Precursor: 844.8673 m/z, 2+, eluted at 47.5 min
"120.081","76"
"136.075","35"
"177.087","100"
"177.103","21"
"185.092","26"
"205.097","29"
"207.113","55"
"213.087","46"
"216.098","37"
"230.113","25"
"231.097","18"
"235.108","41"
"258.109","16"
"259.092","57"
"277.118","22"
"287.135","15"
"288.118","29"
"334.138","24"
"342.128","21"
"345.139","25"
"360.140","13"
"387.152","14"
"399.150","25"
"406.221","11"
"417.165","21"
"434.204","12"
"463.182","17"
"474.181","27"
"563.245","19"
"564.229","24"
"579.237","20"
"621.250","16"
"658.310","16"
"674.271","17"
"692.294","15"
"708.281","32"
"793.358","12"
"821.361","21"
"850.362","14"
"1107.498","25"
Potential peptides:
#1 AYSQEEITQGFEETG [90%]
Calculated mass: 1687.7213 Da
Matched intensity: 87%
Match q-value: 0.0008
Protein: Retinoic acid-induced protein 3 (GPRC5A, Q8NFJ5)
Organism: Homo sapiens
Matched peaks:
177.087 y2
120.081 immonium F
259.092 internal EE
207.113 a2
213.087 internal ET-H2O
235.108 b2
216.098 internal SQ
136.075 immonium Y
708.281 b6
288.118 y3-H2O
205.097 internal GF
474.181 internal SQEE
345.139 internal SQE
230.113 internal TQ
1107.498 b10
334.138 internal GFE
564.229 y5-H2O
277.118 internal FE
342.128 internal EET-H2O
177.103 internal GF-CO
821.361 b7
417.165 y4-H2O
579.237 b5
231.097 internal ET
463.182 internal GFEE
621.250 y6-H2O
258.109 internal QE
287.135 internal TQG
850.362 y8-H2O
387.152 internal QEE
360.140 internal EET
434.204 internal TQGF

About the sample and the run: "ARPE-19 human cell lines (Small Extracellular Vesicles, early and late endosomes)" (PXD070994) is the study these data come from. In terms of species, the sample is from Homo sapiens. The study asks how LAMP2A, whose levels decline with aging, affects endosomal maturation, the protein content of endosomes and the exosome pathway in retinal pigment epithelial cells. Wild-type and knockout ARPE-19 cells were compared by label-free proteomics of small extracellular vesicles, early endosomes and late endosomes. Experimental condition: strain: ARPE-19; material: late endosomes; genotype: wild type. Cleaved with trypsin. MS/MS acquired on Q Exactive HF.